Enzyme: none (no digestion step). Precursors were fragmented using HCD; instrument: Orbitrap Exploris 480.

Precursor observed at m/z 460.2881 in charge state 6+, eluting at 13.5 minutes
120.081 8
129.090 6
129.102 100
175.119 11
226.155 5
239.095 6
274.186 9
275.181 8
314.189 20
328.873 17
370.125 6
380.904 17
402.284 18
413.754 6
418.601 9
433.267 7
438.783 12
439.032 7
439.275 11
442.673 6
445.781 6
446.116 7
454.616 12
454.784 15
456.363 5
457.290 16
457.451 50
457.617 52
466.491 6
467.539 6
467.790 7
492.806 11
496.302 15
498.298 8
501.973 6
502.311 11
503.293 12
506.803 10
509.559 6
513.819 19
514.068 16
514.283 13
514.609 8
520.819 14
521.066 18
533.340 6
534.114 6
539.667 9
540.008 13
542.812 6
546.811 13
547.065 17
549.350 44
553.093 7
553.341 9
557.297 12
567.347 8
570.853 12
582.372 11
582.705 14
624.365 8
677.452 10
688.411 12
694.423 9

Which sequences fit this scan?
ARRKDAKSVKIKKNKDNVKFKVR [0.99]

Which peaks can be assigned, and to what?
precursor-NH3 6+ iso1 (457.617); precursor-NH3 6+ (457.451); y4 (549.350); b5 2+ (314.189); y3 (402.284); b10 3+ (380.904); precursor-H2O 6+ (457.290); y14 3+ iso1 (582.705); y8 2+ (503.293); y11 2+ (688.411); b10 2+ (570.853); y14 3+ (582.372); y12 3+ iso1 (502.311); y1 (175.119); y5 (677.452); b9 2+ (506.803); b11 3+ (418.601); y2 (274.186); y13 3+ (539.667); y9 2+ (567.347); y4 2+ (275.181); y10 2+ (624.365); imm F (120.081); b9-NH3 2+ (498.298); y12 3+ (501.973); y7 2+ (445.781); b7 2+ (413.754)